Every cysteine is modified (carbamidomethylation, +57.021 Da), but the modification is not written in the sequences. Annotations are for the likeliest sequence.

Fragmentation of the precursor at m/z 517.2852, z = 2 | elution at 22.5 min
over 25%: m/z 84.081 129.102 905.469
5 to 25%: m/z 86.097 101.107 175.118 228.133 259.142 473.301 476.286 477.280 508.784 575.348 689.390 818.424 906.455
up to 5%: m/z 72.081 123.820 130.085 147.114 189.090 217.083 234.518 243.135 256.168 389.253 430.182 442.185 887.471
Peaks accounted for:
84.081 → imm. K-NH3
905.469 → y8+
476.286 → y4+
175.118 → y1+
689.390 → y6+
818.424 → y7+
575.348 → y5+
101.107 → a1+
86.097 → imm. L/I
259.142 → y2-NH3+
389.253 → y3+
887.471 → y8-H2O+
72.081 → imm. V
442.185 → b4-NH3+
Likeliest peptide: KSENVSITR
Est. probability: 0.99
Alternative assignments: none found
PTMs: none
Calculated monoisotopic mass: 1032.5564 Da
Precursor mass error: -0.5 ppm
Share of listed intensity explained: 65%
Organism: Streptococcus pneumoniae
Residues the ladder does not order: I7-T8

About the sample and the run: The study covers Streptococcus pneumoniae TIGR4 and Streptococcus pneumoniae D39. Cell lysates of Streptococcus pneumoniae strains TIGR4, a TIGR4 prp deletion mutant and D39 were fractionated by size-exclusion chromatography to identify an unknown protease. Protein bands from SDS-PAGE of the collected fractions were excised and identified by LC-MS/MS. Experimental condition: strain: D39; genotype: wild type; material: cell lysate; extract: size-exclusion fractions 4-5, >10 kDa, SDS-PAGE band. Cleaved with trypsin. The spectra were recorded on Q Exactive HF.